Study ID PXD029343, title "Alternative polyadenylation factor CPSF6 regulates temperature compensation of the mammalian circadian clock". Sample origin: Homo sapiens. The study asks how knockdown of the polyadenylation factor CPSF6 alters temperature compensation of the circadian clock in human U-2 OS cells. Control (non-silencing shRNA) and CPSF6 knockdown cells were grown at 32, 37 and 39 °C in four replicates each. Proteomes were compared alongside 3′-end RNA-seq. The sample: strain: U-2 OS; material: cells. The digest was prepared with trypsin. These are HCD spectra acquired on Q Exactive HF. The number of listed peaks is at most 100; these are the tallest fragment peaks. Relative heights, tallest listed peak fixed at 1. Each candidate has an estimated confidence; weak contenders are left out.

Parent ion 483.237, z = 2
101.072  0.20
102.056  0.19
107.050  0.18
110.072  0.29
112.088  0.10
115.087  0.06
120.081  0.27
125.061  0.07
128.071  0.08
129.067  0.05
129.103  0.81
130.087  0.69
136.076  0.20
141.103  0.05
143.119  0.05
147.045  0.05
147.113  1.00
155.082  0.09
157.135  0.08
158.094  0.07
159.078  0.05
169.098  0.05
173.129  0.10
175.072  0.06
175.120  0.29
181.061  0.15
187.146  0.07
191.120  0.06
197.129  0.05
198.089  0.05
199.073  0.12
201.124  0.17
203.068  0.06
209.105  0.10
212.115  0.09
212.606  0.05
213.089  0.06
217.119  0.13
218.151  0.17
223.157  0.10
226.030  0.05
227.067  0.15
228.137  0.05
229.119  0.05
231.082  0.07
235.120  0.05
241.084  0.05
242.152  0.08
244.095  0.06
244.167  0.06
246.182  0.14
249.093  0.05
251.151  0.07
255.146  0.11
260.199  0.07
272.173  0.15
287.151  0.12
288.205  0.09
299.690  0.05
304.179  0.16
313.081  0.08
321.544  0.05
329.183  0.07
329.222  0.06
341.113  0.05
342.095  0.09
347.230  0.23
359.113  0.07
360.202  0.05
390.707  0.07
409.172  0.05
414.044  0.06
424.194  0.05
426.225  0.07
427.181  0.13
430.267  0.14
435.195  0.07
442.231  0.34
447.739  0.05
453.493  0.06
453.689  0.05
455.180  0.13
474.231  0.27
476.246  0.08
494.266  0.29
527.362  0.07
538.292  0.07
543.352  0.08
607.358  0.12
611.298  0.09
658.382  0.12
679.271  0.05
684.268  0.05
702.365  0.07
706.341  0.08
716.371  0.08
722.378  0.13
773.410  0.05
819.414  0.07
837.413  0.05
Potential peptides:
1. QDDLM[+15.9949]TVK [0.99]
Modified residues: oxidation on M5
Formula: C39H68N10O16S
Calculated mass: 964.4535 Da
Explained intensity: 41%
Bonds covered: 7 of 7
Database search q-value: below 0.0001
Observed mass: 964.459 Da
Order not shown by the fragments: none
Peak annotations: 101.07 a1 | 129.10 y1-H2O | 130.09 y1-NH3 | 147.11 y1 | 227.07 b2-NH3 | 244.10 b2 | 246.18 y2 | 304.18 y5^2+ | 329.22 y3-H2O | 341.11 b3-H2O | 342.10 b3-NH3 | 347.23 y3 | 430.27 y4-CH4SO | 455.18 b4-NH3 | 474.23 prec-H2O^2+ | 494.27 y4 | 543.35 y5-CH4SO | 658.38 y6-CH4SO | 722.38 y6 | 773.41 y7-CH4SO | 837.41 y7